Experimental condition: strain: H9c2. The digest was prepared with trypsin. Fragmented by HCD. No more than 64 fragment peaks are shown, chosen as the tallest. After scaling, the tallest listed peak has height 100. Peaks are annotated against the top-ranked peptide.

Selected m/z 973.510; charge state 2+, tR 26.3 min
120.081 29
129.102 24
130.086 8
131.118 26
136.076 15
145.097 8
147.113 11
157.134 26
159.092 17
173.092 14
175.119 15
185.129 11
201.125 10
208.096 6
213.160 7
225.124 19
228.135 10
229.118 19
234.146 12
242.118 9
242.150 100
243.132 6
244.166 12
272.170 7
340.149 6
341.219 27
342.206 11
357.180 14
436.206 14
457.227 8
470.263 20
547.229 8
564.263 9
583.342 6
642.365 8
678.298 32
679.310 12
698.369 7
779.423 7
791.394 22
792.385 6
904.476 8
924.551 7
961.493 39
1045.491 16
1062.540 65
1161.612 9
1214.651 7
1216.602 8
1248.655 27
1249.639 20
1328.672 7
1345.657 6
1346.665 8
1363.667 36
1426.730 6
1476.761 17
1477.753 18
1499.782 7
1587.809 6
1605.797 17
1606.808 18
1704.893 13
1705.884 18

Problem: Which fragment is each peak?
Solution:
ion	m/z
y1	147.113
y2	234.146
y4	436.206
y5	564.263
y6	678.298
y7	791.394
y8	904.476
y9	961.493
y10	1062.540
y11	1161.612
y12	1248.655
y13	1363.667
y14	1476.761
y15	1605.797
y16	1704.893
b2	242.150
b3	341.219
b4	470.263
b5	583.342
b6	698.369
y1-H2O	129.102
y1-NH3	130.086
y5-NH3	547.229
y13-H2O	1345.657
y13-NH3	1346.665
y15-H2O	1587.809
b2-NH3	225.124
internal VT	201.125
internal QV	228.135
internal VE	229.118
internal VEL	342.206
internal QVE	357.180
internal VELD	457.227
y14 13C	1477.753
y15 13C	1606.808
y16 13C	1705.884

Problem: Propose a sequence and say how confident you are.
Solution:
  LQVELDSVTGLLNQSDSK: confident

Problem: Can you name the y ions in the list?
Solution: y1, y2, y4, y5, y6, y7, y8, y9, y10, y11, y12, y13, y14, y15 and y16.

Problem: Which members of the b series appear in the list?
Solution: b2, b3, b4, b5 and b6.